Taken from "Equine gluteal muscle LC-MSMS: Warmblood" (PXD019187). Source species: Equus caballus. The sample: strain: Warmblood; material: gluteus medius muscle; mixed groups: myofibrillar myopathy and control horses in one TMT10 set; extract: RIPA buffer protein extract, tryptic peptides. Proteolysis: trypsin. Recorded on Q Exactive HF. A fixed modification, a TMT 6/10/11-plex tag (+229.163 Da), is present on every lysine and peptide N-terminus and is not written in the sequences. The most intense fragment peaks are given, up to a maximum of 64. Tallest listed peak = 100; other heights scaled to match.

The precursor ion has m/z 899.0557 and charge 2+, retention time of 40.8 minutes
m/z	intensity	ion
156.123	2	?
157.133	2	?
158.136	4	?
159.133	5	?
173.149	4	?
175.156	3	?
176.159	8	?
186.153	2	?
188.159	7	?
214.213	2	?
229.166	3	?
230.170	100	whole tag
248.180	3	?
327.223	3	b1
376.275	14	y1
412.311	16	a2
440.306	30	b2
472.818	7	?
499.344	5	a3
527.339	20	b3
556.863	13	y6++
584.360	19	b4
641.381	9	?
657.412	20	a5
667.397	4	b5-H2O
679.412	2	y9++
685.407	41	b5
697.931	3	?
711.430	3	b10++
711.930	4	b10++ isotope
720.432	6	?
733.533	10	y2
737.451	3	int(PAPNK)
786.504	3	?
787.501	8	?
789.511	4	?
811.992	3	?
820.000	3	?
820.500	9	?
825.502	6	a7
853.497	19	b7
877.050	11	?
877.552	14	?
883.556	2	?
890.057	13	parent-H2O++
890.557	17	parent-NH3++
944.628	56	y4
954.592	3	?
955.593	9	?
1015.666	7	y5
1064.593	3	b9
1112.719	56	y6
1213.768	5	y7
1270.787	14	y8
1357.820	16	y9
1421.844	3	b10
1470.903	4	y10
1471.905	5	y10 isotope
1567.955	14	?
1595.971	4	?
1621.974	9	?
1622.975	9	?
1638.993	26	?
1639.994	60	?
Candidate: PLSGTPAPNKK [firm]
Mass error: -8.9 ppm
Matched intensity: 67%
Bonds covered: 9 of 10
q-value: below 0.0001
Organism: Equus caballus
Order taken from the database: P8-N9